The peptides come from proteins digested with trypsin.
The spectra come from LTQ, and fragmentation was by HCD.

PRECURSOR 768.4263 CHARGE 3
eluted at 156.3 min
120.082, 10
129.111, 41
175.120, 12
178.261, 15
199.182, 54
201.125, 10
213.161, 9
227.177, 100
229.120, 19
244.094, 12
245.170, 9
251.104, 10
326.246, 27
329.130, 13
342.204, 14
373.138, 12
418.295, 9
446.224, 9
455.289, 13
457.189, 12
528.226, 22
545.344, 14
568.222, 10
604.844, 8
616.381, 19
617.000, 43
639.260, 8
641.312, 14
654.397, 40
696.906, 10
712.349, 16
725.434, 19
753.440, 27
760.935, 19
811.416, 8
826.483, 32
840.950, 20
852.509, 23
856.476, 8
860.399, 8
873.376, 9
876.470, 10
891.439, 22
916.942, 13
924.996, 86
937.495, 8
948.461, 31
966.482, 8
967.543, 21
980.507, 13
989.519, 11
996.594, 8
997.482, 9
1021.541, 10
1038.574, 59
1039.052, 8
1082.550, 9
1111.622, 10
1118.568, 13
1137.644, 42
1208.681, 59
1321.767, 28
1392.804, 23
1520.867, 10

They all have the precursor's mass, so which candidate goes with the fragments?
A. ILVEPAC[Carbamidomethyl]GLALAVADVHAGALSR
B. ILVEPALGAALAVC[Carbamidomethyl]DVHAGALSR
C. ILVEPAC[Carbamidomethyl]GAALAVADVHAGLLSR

C

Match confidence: high
Ion assignments:
- 175.120: y1
- 545.344: y5
- 616.381: y6
- 753.440: y7
- 852.509: y8
- 967.543: y9
- 1038.574: y10
- 1137.644: y11
- 1208.681: y12
- 604.844: y12++
- 1321.767: y13
- 1392.804: y14
- 696.906: y14++
- 1520.867: y16
- 760.935: y16++
- 840.950: y17++
- 876.470: y18++
- 924.996: y19++
- 989.519: y20++
- 1039.052: y21++
- 227.177: b2
- 326.246: b3
- 455.289: b4
- 1021.541: y10-NH3
- 980.507: y20-H2O++
- 199.182: a2
- 201.125: int(LS)
- 213.161: int(LV)
- 229.120: int(VE)
- 329.130: int(PAC[Carbamidomethyl])
- 342.204: int(LVE)
- 457.189: int(PAC[Carbamidomethyl]GA)
- 528.226: int(PAC[Carbamidomethyl]GAA)